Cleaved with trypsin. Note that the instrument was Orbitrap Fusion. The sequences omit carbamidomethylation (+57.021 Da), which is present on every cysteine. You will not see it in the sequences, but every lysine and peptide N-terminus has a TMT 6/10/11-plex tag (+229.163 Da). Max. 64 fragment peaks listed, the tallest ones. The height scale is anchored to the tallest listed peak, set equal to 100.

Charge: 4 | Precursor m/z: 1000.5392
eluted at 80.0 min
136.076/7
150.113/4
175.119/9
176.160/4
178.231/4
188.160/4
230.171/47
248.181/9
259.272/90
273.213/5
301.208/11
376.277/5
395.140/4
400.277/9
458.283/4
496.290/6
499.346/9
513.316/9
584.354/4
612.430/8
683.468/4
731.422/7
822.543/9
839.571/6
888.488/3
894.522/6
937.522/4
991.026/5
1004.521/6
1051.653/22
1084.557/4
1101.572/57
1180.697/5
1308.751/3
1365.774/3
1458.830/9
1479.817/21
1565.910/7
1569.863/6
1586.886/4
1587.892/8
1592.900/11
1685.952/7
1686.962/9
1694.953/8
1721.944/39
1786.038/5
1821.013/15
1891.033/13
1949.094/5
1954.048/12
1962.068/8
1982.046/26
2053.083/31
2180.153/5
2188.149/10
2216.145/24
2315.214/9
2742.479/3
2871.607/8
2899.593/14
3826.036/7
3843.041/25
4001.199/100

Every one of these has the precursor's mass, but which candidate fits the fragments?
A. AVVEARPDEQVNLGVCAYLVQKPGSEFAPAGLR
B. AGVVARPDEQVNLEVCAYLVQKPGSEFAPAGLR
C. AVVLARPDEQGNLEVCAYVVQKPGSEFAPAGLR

C
Ion matches (b and y): 13 for A, 11 for B and 24 for C.

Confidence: confident, 99%
Peak labels: 175.12 (y1) | 513.32 (y5) | 584.35 (y6) | 731.42 (y7) | 1004.52 (y10) | 1101.57 (y11) | 1458.83 (y12) | 1586.89 (y13) | 1685.95 (y14) | 301.21 (b1) | 400.28 (b2) | 499.35 (b3) | 612.43 (b4) | 683.47 (b5) | 839.57 (b6) | 1051.65 (b8) | 1180.70 (b9) | 1308.75 (b10) | 1365.77 (b11) | 1479.82 (b12) | 1592.90 (b13) | 1721.94 (b14) | 1821.01 (b15) | 991.03 (b16++) | 496.29 (y5-NH3) | 1569.86 (y13-NH3) | 822.54 (b6-NH3) | 273.21 (a1) | 395.14 (internal CAY) | 136.08 (imm. Y) | 230.17 (whole tag) | 1686.96 (y14 M+1)